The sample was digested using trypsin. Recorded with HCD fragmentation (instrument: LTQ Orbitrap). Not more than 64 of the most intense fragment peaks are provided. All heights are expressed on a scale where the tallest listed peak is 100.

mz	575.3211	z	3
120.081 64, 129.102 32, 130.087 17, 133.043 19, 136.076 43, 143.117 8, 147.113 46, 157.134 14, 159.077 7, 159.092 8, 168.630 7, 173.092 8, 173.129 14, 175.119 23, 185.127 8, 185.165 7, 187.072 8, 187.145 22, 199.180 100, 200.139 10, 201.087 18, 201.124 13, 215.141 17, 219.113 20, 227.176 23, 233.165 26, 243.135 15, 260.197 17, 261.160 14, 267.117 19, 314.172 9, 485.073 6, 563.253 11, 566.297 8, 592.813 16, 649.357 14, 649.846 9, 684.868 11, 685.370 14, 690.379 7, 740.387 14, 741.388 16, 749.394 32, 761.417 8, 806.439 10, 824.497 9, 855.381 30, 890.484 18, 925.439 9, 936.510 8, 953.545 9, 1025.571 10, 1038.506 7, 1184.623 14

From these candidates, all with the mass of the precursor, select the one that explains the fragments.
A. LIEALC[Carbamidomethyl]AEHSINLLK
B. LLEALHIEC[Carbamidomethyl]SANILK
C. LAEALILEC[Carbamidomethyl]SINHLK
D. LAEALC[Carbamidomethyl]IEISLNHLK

The answer is A, LIEALC[Carbamidomethyl]AEHSINLLK.

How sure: high, 99%
Interpreted peaks:
y1-H2O+	129.102
y1-NH3+	130.087
imm. C(cam)	133.043
y1+	147.113
y3++	187.145
a2+	199.180
b2+	227.176
y2+	260.197
int. IEA	314.172
y10++	592.813
y11++	649.357
y12++	684.868
y12++ 13C	685.370
y13-H2O++	740.387
y13++	749.394
y7+	824.497
y8-NH3+	936.510
y8+	953.545
y10+	1184.623